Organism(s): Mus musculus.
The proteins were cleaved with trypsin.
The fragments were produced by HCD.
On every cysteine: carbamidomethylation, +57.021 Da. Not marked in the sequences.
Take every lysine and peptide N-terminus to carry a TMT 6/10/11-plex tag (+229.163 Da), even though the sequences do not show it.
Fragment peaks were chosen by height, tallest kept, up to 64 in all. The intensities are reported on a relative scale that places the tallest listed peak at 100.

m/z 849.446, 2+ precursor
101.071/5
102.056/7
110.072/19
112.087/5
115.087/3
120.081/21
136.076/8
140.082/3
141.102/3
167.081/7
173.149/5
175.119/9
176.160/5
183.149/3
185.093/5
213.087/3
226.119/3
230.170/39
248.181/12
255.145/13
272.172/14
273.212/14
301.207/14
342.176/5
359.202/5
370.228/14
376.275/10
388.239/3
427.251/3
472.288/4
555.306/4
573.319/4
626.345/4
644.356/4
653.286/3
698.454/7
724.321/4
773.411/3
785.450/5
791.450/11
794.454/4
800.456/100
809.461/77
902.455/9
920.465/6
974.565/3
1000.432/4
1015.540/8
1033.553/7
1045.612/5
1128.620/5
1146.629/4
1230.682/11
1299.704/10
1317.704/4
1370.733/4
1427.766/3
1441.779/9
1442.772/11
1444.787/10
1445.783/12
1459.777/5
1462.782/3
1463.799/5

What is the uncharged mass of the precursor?
1696.877 Da, found by subtracting 1.00728 from the m/z and multiplying the difference by 2.

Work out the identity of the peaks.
{"y1": 175.119, "y2": 272.172, "y3": 359.202, "y4": 472.288, "y6": 698.454, "y8": 974.565, "y11": 1230.682, "b1": 301.207, "b4": 653.286, "b5": 724.321, "b7": 1000.432, "y2-NH3": 255.145, "y3-NH3": 342.176, "y12-H3PO4": 1299.704, "b2-H3PO4": 370.228, "b3-H3PO4": 427.251, "b4-H3PO4": 555.306, "b5-H3PO4": 626.345, "b6-H3PO4": 773.411, "b7-H3PO4": 902.455, "b8-H3PO4": 1015.540, "b9-H3PO4": 1128.620, "a1": 273.212, "p-H3PO4++": 800.456, "internal SP-H2O": 167.081, "internal SP": 185.093, "imm Q": 101.071, "imm E": 102.056, "imm R-NH3": 112.087, "imm F": 120.081, "whole tag": 230.170}

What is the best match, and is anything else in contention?
AS[+79.9663]GQAFELILSPR (almost certain, 99%)

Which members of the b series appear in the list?
b1, b4, b5 and b7.

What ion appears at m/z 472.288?
m/z 472.288 is y4: the last 4 residues (LSPR), charge 1+.